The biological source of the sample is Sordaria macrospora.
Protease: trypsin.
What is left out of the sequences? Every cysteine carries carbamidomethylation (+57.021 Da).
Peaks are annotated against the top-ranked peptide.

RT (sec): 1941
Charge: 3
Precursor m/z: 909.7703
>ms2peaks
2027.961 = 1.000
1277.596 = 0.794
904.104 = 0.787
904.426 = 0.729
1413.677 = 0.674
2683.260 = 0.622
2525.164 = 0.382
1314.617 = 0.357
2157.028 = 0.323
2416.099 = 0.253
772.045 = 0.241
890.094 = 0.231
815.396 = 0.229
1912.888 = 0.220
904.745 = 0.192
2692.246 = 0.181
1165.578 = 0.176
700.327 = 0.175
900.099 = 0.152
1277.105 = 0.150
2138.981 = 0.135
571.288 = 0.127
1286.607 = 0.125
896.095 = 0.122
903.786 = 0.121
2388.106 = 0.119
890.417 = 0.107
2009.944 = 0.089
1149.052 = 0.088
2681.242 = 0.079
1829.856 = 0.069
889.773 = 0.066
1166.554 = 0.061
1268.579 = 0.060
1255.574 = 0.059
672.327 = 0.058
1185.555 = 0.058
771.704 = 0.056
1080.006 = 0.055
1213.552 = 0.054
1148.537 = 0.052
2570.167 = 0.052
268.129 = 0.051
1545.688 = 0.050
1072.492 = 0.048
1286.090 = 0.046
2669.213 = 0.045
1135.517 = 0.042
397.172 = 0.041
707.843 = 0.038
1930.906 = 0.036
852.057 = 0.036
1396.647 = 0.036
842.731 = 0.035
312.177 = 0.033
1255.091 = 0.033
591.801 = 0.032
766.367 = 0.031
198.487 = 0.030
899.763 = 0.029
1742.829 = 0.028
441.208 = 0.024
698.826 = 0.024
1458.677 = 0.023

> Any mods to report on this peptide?
Yes; acetylation on the N-terminus.

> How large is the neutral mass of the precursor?
The neutral mass is 2726.289 Da, from (m/z − 1.00728) × 3.

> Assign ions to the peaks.
y2 +HR (312.177), y6 (815.396), y9(2+) +PNR (591.801), y12 +GSS (1413.677), y15 +SIE (1742.829), y16 +S (1829.856), y17 +T (1930.906), y18 +P (2027.961), y19 +E (2157.028), b5 (571.288), b6 +E (700.327), b10 (1072.492), b11 +I (1185.555), b12 +E (1314.617), b14 +GS (1458.677), b15 +S (1545.688), b18 +PNR (1912.888), b19 +P (2009.944), b22 +QMF (2416.099), b23(2+) +H (1277.105), y9-NH3 (1165.578), y12-NH3 (1396.647), y12-NH3(2+) (698.826), y19-H2O (2138.981), y20-NH3(2+) (1148.537), y22-H2O (2525.164), b3-H2O (268.129), b4-H2O (397.172), b8-NH3(2+) (441.208), b23-NH3(2+) (1268.579), a6 (672.327), a22 (2388.106), parent-NH3(3+) (904.104)

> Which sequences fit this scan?
(ac)-AATEREPTSSIEGSSPNRPQMFHR, 0.99

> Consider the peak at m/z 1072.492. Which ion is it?
m/z 1072.492 = b10; the first 10 residues (AATEREPTSS), charge 1+.

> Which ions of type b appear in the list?
b5, b6, b10, b11, b12, b14, b15, b18, b19, b22 and b23.

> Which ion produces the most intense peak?
The peak at m/z 2027.961 belongs to y18, i.e. the last 18 residues (PTSSIEGSSPNRPQMFHR), charge 1+.

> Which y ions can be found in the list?
y2, y6, y9, y12, y15, y16, y17, y18 and y19.